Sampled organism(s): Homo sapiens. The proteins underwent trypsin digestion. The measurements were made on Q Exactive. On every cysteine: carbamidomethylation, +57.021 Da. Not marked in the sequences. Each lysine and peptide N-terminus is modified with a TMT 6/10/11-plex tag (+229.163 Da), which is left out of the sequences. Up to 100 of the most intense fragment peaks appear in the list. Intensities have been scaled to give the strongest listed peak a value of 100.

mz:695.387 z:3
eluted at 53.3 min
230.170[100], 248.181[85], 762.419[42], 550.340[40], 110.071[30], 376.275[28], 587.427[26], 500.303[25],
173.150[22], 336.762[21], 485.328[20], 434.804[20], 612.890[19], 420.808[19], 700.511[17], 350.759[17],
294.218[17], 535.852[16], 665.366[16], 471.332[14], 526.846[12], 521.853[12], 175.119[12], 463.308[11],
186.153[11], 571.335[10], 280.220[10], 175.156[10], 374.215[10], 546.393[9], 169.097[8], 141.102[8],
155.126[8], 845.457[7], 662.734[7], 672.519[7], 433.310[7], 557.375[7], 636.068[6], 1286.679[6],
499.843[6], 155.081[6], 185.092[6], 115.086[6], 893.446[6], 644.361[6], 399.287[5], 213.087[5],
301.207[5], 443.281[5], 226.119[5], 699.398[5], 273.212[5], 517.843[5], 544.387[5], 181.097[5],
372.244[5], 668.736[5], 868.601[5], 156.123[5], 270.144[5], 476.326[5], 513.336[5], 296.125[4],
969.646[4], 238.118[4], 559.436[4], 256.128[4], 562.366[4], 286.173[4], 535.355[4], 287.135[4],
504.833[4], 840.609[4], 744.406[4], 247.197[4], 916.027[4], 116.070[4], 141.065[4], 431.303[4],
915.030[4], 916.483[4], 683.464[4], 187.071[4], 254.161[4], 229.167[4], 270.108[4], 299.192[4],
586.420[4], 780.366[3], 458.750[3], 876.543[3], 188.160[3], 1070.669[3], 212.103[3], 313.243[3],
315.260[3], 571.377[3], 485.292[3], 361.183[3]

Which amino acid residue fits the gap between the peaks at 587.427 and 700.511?
Taking the difference yields 113.084, in agreement with leucine or isoleucine (L/I), residue mass 113.084.

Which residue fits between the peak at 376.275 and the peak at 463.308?
Delta = 87.033; match: serine (S) (residue mass 87.032).

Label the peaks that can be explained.
y1 at 376.275, y2 at 463.308, y3 at 550.340, y4 at 665.366, y5 at 762.419, b1 at 587.427, b1²⁺ at 294.218, b2 at 700.511, b2²⁺ at 350.759, b3²⁺ at 399.287, b4 at 868.601, b4²⁺ at 434.804, b5 at 969.646, b5²⁺ at 485.328, b6²⁺ at 535.852, y5-H2O at 744.406, y6-H3PO4 at 845.457, y7-H3PO4²⁺ at 458.750, y11-H3PO4 at 1286.679, b5-H2O²⁺ at 476.326, b6-H2O²⁺ at 526.846, b7-H2O²⁺ at 562.366, b8-H3PO4²⁺ at 612.890, a1 at 559.436, a2 at 672.519, a4 at 840.609, precursor-H3PO4³⁺ at 662.734, int. PAT at 270.144, whole tag at 230.170

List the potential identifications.
KLPATTAT(ph)PDSSK [very likely, 85%] / KLPATT(ph)ATPDSSK [long shot, 5%]

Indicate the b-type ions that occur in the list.
b1, b2, b3, b4, b5 and b6.

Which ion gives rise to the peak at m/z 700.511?
The peak at m/z 700.511 is b2: the first 2 residues (KL), charge 1+.

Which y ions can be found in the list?
y1, y2, y3, y4 and y5.

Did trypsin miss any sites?
Yes: after K1 (1 in all).